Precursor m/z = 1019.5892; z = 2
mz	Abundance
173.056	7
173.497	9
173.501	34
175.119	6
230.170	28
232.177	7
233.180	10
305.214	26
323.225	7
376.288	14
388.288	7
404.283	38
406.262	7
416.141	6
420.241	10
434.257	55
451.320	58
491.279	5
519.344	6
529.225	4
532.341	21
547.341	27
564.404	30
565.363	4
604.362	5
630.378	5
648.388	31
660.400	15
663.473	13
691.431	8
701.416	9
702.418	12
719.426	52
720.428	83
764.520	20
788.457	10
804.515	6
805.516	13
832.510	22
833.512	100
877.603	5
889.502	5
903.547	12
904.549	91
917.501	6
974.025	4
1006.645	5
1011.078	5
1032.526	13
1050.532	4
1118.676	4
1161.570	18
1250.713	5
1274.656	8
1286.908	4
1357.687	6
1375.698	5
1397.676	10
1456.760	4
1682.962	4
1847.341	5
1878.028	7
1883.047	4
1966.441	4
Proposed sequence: [+304.2071]-VQQQEDEITVLK[+304.2071] (99%)
Modifications: a TMTpro tag on the N-terminus and a TMTpro tag on K12; Monoisotopic mass: 2037.1603 Da; Mass error: +1.7 ppm; Share of listed intensity explained: 31%; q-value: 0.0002; Protein match: Echinoderm microtubule-associated protein-like 4 (Eml4, A0A0G2K2Z0); Residues: 31-42; Precursor neutral mass: 2037.164 Da
Peak annotations:
mz,ion
305.214,cleaved tag
376.288,a1
404.283,b1
451.320,y1
532.341,b2
564.404,y2
660.400,b3
663.473,y3
764.520,y4
788.457,b4
877.603,y5
889.502,a5
917.501,b5
1006.645,y6
1011.078,prec-NH3++
1032.526,b6
1161.570,b7
1250.713,y8
1274.656,b8
1357.687,b9-H2O
1375.698,b9
1456.760,b10-H2O

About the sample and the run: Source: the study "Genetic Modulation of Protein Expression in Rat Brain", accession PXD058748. The biological material was derived from Rattus norvegicus. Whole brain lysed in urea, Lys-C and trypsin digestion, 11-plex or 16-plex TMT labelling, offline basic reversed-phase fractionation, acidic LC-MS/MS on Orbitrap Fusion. The sample was digested using trypsin. Run on Orbitrap Fusion, fragmented with HCD.